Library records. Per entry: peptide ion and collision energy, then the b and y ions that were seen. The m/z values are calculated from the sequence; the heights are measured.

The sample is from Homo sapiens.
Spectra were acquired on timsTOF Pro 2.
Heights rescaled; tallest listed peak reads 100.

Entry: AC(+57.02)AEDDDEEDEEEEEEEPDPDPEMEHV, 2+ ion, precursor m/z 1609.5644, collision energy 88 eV
232.08 32 b2
255.15 26 y2
303.11 31 b3
384.19 31 y3
432.15 24 b4
515.23 28 y4
547.18 47 b5
644.27 25 y5
662.21 52 b6
741.32 100 y6
777.24 26 b7
856.35 51 y7
906.28 27 b8
953.40 81 y8
1035.32 28 b9
1068.43 17 y9
1150.35 23 b10
1165.48 18 y10
1279.39 14 b11
1294.53 10 y11
1408.43 27 b12
1423.57 5 y12
1537.48 20 b13
1552.61 17 y13
1666.52 20 b14
1681.65 26 y14
1795.56 4 b15
1810.70 11 y15
1924.60 14 b16

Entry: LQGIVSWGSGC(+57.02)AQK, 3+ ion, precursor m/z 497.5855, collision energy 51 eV
242.15 91 b2
299.17 28 b3
346.21 62 y3
412.26 21 b4
506.24 52 y4
563.26 100 y5
650.29 80 y6
707.31 66 y7
980.43 20 y9
1079.49 62 y10

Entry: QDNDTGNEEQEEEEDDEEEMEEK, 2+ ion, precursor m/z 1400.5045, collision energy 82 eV
244.09 44 b2
276.16 35 y2
405.20 63 y3
536.24 53 y4
665.28 52 y5
745.27 68 b7
794.32 39 y6
923.37 15 y7
1038.39 85 y8
1282.46 50 y10
1411.51 100 y11
1797.65 66 y14